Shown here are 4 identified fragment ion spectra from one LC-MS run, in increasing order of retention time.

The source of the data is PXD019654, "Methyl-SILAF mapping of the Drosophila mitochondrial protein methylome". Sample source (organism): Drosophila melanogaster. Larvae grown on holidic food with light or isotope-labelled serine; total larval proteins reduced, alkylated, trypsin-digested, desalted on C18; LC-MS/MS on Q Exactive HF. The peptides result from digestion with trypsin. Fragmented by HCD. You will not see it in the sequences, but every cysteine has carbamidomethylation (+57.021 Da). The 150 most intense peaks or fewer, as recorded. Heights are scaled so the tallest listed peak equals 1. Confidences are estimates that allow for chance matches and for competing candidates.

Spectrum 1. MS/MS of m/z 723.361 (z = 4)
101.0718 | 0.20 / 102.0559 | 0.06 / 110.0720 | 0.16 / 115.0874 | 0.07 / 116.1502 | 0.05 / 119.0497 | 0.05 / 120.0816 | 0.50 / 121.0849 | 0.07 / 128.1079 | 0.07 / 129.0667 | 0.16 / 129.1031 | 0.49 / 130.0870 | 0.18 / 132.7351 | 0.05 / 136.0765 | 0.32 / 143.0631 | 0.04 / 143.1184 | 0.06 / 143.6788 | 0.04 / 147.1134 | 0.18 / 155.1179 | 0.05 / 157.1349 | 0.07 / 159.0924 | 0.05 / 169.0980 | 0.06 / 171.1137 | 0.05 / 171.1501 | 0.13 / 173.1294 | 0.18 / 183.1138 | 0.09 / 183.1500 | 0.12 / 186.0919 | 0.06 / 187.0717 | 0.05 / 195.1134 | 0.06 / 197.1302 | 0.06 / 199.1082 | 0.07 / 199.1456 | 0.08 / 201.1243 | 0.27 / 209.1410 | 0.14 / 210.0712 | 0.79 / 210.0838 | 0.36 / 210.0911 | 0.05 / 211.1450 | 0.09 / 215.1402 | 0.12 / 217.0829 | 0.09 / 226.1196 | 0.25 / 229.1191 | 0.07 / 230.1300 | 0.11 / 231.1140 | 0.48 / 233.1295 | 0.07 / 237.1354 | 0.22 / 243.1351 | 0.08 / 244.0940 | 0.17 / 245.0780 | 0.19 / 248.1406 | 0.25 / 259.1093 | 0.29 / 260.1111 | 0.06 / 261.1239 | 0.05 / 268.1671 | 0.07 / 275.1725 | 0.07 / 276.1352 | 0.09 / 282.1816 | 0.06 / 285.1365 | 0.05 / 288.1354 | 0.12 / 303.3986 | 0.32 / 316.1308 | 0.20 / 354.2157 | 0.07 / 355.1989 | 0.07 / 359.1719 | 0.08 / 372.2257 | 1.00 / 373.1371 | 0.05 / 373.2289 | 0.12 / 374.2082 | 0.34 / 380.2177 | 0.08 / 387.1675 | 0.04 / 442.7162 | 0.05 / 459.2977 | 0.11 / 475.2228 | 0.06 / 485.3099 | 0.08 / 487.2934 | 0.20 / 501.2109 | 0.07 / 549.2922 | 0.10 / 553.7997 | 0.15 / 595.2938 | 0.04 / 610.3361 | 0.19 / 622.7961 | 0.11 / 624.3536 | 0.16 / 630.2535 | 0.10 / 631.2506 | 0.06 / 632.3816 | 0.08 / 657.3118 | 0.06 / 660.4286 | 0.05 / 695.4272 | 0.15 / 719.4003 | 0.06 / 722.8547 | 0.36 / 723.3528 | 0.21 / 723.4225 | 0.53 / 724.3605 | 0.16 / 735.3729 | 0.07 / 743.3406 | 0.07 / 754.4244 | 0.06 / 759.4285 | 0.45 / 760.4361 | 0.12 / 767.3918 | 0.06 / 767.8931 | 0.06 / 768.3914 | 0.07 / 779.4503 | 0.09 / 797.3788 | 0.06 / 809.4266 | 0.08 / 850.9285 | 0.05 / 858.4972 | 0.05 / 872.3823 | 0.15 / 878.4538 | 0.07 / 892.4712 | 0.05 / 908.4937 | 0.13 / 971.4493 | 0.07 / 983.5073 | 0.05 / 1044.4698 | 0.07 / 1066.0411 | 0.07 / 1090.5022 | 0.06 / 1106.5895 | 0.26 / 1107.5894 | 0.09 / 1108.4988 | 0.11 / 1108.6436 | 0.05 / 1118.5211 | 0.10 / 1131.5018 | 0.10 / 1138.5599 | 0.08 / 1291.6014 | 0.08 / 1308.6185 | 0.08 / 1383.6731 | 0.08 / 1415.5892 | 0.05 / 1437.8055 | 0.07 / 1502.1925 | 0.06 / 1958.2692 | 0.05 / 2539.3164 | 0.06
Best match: QFGADEIEVFHGYYKPTEFFIPQK (90%)
Molecular formula: C139H192N30O38
Calculated monoisotopic mass: 2889.4014 Da
Cleavages seen: 10 of 23
Organism: Drosophila melanogaster
Measured neutral mass: 2889.415 Da
Marked peaks: 101.07 a1; 102.06 immonium E; 110.07 immonium H; 120.08 immonium F; 121.08 immonium F M+1; 129.10 y1-H2O; 130.09 y1-NH3; 136.08 immonium Y; 147.11 y1; 244.09 internal GAD; 248.14 a2; 259.11 b2-NH3; 260.11 b2-NH3 M+1; 275.17 y2; 276.14 b2; 316.13 b3-NH3; 354.22 y3-H2O; 355.20 y3-NH3; 372.23 y3; 373.14 internal GADE; 373.23 y3 M+1; 387.17 b4-NH3; 475.22 internal PTEF; 485.31 y4; 501.21 b5-H2O; 553.80 y9++; 630.25 b6-H2O; 632.38 y5; 735.37 internal PTEFFI; 743.34 b7-H2O; 779.45 y6; 809.43 y13++; 872.38 b8-H2O; 908.49 y7; 971.45 b9-H2O; 1106.59 y9; 1107.59 y9 M+1; 1118.52 b10-H2O; 1308.62 b22++

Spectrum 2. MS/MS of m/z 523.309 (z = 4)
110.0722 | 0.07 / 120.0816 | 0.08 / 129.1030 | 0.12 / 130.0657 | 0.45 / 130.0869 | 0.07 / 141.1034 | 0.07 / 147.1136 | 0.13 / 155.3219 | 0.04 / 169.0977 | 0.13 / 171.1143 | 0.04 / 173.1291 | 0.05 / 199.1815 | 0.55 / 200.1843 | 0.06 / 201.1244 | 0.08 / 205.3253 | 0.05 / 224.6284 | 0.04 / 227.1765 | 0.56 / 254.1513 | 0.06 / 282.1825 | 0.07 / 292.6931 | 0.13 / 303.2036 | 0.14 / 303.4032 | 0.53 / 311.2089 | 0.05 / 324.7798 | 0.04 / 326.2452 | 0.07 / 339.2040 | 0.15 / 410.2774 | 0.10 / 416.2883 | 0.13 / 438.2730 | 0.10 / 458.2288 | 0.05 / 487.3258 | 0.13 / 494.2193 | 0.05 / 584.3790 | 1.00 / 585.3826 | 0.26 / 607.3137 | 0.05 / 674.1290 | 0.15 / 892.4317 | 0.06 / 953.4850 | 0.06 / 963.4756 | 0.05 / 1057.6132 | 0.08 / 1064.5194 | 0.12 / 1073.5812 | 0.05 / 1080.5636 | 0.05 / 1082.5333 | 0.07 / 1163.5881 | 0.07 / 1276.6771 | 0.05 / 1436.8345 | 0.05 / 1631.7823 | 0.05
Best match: ILVTAADVIHSWTVPALGVK (90%)
Molecular formula: C98H160N24O26
Calculated monoisotopic mass: 2089.1936 Da
Cleavages seen: 8 of 19
Measured neutral mass: 2089.207 Da
Marked peaks: 110.07 immonium H; 129.10 y1-H2O; 130.09 y1-NH3; 141.10 internal PA-CO; 147.11 y1; 169.10 internal PA; 171.11 internal LG; 173.13 internal VT-CO; 199.18 a2; 200.18 a2 M+1; 201.12 internal VT; 227.18 b2; 282.18 internal PAL; 292.69 y6++; 303.20 y3; 326.25 b3; 339.20 internal PALG; 416.29 y4; 438.27 internal PALGV; 487.33 y5; 584.38 y6; 585.38 y6 M+1; 1057.61 y10

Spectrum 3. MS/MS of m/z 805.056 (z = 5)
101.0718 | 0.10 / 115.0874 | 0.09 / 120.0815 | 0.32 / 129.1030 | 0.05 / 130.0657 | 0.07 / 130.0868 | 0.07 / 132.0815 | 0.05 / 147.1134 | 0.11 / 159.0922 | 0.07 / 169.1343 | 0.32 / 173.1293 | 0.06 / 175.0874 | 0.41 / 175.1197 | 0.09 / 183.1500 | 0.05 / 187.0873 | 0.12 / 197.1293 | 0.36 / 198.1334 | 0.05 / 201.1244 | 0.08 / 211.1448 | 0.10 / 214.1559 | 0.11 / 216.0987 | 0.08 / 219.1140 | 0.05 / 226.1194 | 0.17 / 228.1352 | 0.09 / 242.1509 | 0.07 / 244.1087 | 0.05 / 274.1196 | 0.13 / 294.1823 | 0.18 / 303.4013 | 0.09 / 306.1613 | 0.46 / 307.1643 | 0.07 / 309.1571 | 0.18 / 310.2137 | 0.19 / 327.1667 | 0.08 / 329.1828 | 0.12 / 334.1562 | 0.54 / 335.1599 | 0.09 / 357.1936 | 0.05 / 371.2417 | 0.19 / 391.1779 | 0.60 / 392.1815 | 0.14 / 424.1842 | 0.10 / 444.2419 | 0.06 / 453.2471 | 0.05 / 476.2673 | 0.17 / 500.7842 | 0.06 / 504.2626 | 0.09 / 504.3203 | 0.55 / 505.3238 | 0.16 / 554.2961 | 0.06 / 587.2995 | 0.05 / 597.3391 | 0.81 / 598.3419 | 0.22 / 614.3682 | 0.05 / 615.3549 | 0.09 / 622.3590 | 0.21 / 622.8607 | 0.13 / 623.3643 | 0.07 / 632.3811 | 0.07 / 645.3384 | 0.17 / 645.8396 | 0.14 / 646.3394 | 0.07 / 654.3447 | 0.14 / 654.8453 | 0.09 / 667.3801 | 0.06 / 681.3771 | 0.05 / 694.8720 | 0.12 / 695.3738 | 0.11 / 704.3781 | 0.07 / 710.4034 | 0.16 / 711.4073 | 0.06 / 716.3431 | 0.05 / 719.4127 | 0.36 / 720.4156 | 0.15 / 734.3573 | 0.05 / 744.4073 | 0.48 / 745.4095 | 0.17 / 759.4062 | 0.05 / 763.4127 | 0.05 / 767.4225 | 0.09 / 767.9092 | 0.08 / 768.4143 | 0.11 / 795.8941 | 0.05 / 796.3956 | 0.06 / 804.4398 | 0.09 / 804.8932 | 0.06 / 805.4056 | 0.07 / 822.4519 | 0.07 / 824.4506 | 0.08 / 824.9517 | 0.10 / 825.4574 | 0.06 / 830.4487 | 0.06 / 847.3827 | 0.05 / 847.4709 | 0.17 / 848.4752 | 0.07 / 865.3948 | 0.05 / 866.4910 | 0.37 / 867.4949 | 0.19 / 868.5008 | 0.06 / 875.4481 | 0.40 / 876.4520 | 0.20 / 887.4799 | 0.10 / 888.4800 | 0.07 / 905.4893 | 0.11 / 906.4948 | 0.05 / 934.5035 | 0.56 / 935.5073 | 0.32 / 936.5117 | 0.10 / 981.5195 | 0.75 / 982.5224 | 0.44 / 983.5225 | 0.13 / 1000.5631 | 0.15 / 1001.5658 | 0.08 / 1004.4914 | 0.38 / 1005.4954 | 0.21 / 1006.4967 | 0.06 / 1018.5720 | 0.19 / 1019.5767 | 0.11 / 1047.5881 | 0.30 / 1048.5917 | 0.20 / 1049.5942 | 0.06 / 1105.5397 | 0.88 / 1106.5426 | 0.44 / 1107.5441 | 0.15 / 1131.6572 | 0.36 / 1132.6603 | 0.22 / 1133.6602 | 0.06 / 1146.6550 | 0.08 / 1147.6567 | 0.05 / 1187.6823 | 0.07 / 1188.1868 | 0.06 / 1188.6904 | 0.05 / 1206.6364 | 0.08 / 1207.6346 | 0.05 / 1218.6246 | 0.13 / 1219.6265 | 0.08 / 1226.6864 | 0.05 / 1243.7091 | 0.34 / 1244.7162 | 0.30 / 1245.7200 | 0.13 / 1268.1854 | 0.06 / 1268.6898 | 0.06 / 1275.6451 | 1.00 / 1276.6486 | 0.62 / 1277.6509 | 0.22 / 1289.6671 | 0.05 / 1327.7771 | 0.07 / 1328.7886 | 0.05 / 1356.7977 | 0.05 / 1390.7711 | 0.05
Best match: AFIGHALGVDPQTVQIPVIGGHSGVTILPVLSQSQPLFK (99%)
Molecular formula: C186H298N48O51
Calculated monoisotopic mass: 4020.2201 Da
Cleavages seen: 20 of 38
Organism: Drosophila melanogaster
Measured neutral mass: 4020.244 Da
Marked peaks: 101.07 immonium Q; 120.08 immonium F; 129.10 y1-H2O; 130.09 y1-NH3; 147.11 y1; 219.11 b2; 228.14 internal IGG; 242.15 internal ALG; 294.18 y2; 309.16 internal PQT-H2O; 310.21 internal IPV; 327.17 internal PQT; 329.18 internal QTV; 504.32 y4; 505.32 y4 M+1; 554.30 internal PQTVQ; 615.35 y5-NH3; 622.36 y11++; 622.86 y11++ M+1; 623.36 y11++ M+2; 632.38 y5; 645.34 b13-H2O++; 645.84 b13-H2O++ M+1; 646.34 b13-H2O++ M+2; 654.34 b13++; 654.85 b13++ M+1; 667.38 internal PQTVQI; 694.87 b14-H2O++; 695.37 b14-H2O++ M+1; 710.40 b7; 711.41 b7 M+1; 719.41 y6; 720.42 y6 M+1; 767.42 b8; 767.91 b15++; 768.41 b15++ M+1; 824.45 b16++; 824.95 b16++ M+1; 825.46 b16++ M+2; 830.45 y7-NH3; 847.47 y7; 848.48 y7 M+1; 866.49 b9; 867.49 b9 M+1; 868.50 b9 M+2; 934.50 y8; 935.51 y8 M+1; 936.51 y8 M+2; 981.52 b10; 982.52 b10 M+1; 983.52 b10 M+2; 1047.59 y9; 1048.59 y9 M+1; 1049.59 y9 M+2; 1146.66 y10; 1147.66 y10 M+1; 1187.68 y23++; 1188.19 y23++ M+1; 1188.69 y23++ M+2; 1206.64 b12; 1207.63 b12 M+1; 1226.69 y11-NH3; 1243.71 y11; 1244.72 y11 M+1; 1245.72 y11 M+2; 1289.67 b13-H2O; 1356.80 y12

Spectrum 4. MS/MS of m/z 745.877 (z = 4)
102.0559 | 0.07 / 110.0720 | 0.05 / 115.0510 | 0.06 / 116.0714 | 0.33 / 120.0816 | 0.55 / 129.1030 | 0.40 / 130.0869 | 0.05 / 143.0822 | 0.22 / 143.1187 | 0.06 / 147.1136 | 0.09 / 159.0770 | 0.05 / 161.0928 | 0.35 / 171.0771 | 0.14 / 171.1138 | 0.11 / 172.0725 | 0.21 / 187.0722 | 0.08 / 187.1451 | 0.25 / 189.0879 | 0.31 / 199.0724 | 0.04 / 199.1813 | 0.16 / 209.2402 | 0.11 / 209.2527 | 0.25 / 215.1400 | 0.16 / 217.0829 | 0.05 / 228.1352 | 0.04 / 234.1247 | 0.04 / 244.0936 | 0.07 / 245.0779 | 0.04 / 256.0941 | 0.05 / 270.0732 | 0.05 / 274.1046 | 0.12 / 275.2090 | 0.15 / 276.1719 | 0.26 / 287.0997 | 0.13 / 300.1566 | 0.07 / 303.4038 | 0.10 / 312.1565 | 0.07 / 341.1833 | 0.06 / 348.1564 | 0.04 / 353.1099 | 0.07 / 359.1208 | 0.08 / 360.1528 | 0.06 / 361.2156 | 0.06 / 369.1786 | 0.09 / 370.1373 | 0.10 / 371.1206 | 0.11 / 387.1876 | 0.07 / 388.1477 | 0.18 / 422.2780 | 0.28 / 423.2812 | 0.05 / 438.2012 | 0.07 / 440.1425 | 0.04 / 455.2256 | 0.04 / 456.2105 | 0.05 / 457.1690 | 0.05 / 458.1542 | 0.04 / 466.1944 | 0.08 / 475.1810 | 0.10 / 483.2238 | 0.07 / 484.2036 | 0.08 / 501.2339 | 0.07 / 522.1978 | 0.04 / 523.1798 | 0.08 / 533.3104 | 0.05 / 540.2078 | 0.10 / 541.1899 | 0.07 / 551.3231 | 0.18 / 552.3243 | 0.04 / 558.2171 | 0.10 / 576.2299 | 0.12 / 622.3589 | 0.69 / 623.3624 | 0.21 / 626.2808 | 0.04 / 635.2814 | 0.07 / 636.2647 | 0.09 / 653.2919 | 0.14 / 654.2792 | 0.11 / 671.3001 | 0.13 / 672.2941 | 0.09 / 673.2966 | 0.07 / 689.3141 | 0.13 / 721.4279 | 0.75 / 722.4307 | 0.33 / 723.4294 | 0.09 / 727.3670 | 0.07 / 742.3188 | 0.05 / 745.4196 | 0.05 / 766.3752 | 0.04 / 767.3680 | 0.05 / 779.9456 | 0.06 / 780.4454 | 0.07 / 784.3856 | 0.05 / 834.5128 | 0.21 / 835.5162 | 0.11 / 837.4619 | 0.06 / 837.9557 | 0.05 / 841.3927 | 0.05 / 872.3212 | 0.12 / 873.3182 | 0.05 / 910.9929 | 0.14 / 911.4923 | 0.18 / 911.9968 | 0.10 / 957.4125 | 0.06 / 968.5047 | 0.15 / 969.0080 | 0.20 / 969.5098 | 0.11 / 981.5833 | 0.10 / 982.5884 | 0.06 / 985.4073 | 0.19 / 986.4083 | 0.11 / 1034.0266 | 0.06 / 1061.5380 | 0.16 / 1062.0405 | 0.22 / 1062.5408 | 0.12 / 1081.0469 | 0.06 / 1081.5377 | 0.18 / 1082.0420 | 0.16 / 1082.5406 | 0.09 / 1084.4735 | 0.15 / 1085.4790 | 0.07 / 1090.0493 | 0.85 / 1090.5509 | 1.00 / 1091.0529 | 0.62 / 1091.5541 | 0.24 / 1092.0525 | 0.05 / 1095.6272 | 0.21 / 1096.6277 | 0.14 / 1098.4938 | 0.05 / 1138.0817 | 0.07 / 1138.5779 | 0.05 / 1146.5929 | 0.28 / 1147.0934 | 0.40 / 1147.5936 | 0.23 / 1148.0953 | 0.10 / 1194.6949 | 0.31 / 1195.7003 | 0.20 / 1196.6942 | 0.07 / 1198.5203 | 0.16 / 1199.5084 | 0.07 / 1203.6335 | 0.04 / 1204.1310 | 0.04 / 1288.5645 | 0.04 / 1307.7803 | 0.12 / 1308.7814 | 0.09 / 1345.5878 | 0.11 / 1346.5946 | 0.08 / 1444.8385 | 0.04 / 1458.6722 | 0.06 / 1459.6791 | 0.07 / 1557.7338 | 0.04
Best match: STNGDTLLGGEDFDNHIVNFLVAEFKK (99%)
Molecular formula: C133H202N34O44
Calculated monoisotopic mass: 2979.4614 Da
Cleavages seen: 23 of 26
Organism: Drosophila melanogaster
Measured neutral mass: 2979.479 Da
Marked peaks: 102.06 immonium E; 110.07 immonium H; 115.05 internal GG; 120.08 immonium F; 129.10 y1-H2O; 130.09 y1-NH3; 143.12 internal LG-CO; 147.11 y1; 159.08 internal GE-CO; 161.09 a2; 171.08 b2-H2O; 171.11 internal LG; 172.07 internal NG; 187.07 internal GE; 187.15 internal TL-CO; 189.09 b2; 199.07 internal DT-H2O; 215.14 internal TL; 217.08 internal DT; 228.14 internal LGG; 244.09 internal GGE; 245.08 internal ED; 256.09 internal GDT-H2O; 274.10 internal GDT; 275.21 y2; 276.17 internal FK; 287.10 internal NGD; 300.16 internal VAE; 348.16 internal AEF; 359.12 internal GGED; 360.15 b4; 361.22 y6++; 387.19 internal GDTL; 388.15 internal TNGD; 422.28 y3; 423.28 y3 M+1; 457.17 b5-H2O; 458.15 b5-NH3; 475.18 b5; 533.31 y4-H2O; 551.32 y4; 552.32 y4 M+1; 558.22 b6-H2O; 576.23 b6; 622.36 y5; 623.36 y5 M+1; 671.30 b7-H2O; 689.31 b7; 721.43 y6; 722.43 y6 M+1; 723.43 y6 M+2; 779.95 y13++; 780.45 y13++ M+1; 784.39 b8-H2O; 834.51 y7; 835.52 y7 M+1; 837.46 y14++; 910.99 y15++; 911.49 y15++ M+1; 912.00 y15++ M+2; 968.50 y16++; 969.01 y16++ M+1; 969.51 y16++ M+2; 981.58 y8; 982.59 y8 M+1; 1061.54 y18++; 1062.04 y18++ M+1; 1062.54 y18++ M+2; 1081.05 y19-H2O++; 1081.54 y19-NH3++; 1082.04 y19-NH3++ M+1; 1082.54 y19-NH3++ M+2; 1090.05 y19++; 1090.55 y19++ M+1; 1091.05 y19++ M+2; 1091.55 y19++ M+3; 1095.63 y9; 1096.63 y9 M+1; 1138.08 y20-NH3++; 1138.58 y20-NH3++ M+1; 1146.59 y20++; 1147.09 y20++ M+1; 1147.59 y20++ M+2; 1148.10 y20++ M+3; 1194.69 y10; 1195.70 y10 M+1; 1196.69 y10 M+2; 1307.78 y11; 1308.78 y11 M+1; 1444.84 y12